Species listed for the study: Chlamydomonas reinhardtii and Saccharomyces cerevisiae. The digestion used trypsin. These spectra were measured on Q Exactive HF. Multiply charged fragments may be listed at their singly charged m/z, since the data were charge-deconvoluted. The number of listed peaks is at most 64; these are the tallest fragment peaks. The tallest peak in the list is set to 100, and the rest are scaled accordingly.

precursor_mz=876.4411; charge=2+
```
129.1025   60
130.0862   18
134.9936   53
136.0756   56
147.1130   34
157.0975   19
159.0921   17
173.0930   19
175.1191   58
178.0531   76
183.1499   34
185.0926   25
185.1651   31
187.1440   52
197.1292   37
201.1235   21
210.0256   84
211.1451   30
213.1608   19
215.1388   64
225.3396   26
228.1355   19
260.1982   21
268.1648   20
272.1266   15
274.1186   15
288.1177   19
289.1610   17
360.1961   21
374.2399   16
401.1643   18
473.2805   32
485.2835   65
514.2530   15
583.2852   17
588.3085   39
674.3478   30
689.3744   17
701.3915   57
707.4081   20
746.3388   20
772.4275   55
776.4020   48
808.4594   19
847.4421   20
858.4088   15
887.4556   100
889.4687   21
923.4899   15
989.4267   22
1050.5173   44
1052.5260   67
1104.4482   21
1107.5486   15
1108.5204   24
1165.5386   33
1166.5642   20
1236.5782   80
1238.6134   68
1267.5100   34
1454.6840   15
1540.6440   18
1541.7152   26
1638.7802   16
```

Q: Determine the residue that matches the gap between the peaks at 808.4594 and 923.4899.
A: The match is aspartate (D): gap 115.0305, residue mass 115.0269.

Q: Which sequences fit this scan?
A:
* LPSSESVEDTGYLNIK (near certain, 99%)

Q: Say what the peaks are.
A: y1-18 at 129.10, y1-17 at 130.09, immonium Y at 136.08, y1 at 147.11, a2 at 183.15, b2 at 211.15, y2 at 260.20, int(PSS) at 272.13, y3 at 374.24, int(PSSE) at 401.16, b5 at 514.25, y6 at 707.41, y7 at 808.46, y8 at 923.49, y9 at 1052.53, y11 at 1238.61, y13 at 1454.68, y14 at 1541.72, y15 at 1638.78

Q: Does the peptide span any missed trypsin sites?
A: No.

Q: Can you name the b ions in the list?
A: b2 and b5.